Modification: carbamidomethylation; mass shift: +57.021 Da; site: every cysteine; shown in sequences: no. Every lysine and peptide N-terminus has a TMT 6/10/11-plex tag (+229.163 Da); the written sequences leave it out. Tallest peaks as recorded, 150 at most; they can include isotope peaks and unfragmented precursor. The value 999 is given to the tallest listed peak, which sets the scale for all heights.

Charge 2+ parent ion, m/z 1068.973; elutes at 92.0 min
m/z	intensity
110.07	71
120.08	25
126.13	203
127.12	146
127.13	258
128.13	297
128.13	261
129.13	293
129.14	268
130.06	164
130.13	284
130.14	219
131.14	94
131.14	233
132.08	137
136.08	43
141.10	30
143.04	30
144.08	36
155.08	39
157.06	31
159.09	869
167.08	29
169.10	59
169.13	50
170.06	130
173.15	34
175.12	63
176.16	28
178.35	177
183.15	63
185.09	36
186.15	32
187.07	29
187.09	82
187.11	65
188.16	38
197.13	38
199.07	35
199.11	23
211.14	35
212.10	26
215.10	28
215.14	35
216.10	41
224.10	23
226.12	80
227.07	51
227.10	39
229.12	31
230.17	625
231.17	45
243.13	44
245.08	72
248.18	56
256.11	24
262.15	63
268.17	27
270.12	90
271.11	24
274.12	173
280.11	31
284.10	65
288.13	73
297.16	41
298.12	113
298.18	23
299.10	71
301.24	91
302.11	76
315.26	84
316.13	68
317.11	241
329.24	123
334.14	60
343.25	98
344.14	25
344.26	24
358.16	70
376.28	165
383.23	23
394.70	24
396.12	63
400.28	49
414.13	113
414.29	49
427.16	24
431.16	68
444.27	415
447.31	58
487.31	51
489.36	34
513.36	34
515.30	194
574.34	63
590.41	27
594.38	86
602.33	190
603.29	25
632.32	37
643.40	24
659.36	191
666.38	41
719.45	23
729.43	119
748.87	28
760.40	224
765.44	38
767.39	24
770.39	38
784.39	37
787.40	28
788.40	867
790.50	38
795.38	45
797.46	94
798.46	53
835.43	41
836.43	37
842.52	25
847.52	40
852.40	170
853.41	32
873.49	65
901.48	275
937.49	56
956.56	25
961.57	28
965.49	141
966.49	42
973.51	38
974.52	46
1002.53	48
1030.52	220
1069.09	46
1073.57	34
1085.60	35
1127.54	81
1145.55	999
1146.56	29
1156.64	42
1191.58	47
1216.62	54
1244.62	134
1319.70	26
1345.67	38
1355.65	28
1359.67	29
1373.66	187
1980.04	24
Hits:
#1 VDASGELEDVEWEDWE: almost certain
Modified residues: only the fixed ones
Elemental formula: C91[13C]4H134N19[15N]O36
Share of listed intensity explained: 64%
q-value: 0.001
Assigned peaks: 126.13: reporter; 127.12: reporter; 127.13: reporter; 128.13: reporter; 128.13: reporter; 129.13: reporter; 129.14: reporter; 130.13: reporter; 130.14: reporter; 131.14: reporter; 131.14: reporter; 159.09: imm. W; 187.07: int. DA; 187.11: int. DV-CO; 215.10: int. DV; 215.14: int. EL-CO; 227.07: int. ED-H2O; 229.12: int. VE; 230.17: cleaved tag; 231.17: cleaved tag M+1; 243.13: int. EL; 245.08: int. ED; 274.12: int. DW-CO; 301.24: a1; 302.11: int. DW; 316.13: y2-H2O; 329.24: b1; 334.14: y2; 344.14: int. EDV; 358.16: int. LED; 431.16: y3-H2O; 444.27: b2; 487.31: a3; 515.30: b3; 574.34: a4; 602.33: b4; 659.36: b5; 760.40: a6; 770.39: b6-H2O; 788.40: b6; 873.49: a7; 901.48: b7; 1002.53: a8; 1030.52: b8; 1127.54: b9-H2O; 1145.55: b9; 1146.56: b9 M+1; 1216.62: a10; 1244.62: b10; 1345.67: a11; 1355.65: b11-H2O; 1373.66: b11
Likely co-fragmented peptide: LGLTDINEAYVETLK, 2+, precursor 1069.10. Ions: 376.28: y1; 400.28: b2; 489.36: y2; 513.36: b3; 590.41: y3; 719.45: y4; 729.43: b5; 842.52: b6; 956.56: b7; 1085.60: b8; 1156.64: b9; 1319.70: b10

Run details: Species listed for the study: Homo sapiens and Mus musculus. Sample conditions: material: patient-derived xenograft tumor; clinical group: ER-positive breast cancer; fraction: 04. The proteins underwent trypsin digestion. Note that the data were acquired on LTQ Orbitrap with HCD fragmentation.